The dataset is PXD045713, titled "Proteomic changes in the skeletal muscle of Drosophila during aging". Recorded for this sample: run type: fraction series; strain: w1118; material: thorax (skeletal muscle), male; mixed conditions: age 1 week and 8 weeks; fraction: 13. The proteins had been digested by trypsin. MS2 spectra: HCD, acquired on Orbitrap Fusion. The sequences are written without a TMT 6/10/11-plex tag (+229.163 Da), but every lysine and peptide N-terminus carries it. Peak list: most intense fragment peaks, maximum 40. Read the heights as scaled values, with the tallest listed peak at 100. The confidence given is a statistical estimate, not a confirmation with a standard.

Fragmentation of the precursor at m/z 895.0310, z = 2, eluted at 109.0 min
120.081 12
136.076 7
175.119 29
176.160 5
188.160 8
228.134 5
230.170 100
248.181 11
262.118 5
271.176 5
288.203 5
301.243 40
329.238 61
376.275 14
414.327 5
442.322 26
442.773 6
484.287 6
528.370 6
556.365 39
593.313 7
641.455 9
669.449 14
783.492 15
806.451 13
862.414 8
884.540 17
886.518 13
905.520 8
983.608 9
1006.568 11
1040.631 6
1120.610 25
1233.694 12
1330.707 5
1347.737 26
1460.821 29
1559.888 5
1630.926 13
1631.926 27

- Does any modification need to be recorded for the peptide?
  No reportable modification.

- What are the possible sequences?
  VININTVGTFNVIR [0.99]

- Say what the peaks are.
  120.081 is immonium F, 175.119 is y1, 228.134 is internal-IN, 230.170 is intact tag, 262.118 is internal-FN, 271.176 is y2-NH3, 288.203 is y2, 301.243 is a1, 329.238 is b1, 414.327 is a2, 442.322 is b2, 484.287 is y4-NH3, 528.370 is a3, 556.365 is b3, 641.455 is a4, 669.449 is b4, 783.492 is b5, 806.451 is y7, 884.540 is b6, 886.518 is parent-NH3^2, 905.520 is y8, 983.608 is b7, 1006.568 is y9, 1040.631 is b8, 1120.610 is y10, 1233.694 is y11, 1330.707 is y12-NH3, 1347.737 is y12, 1460.821 is y13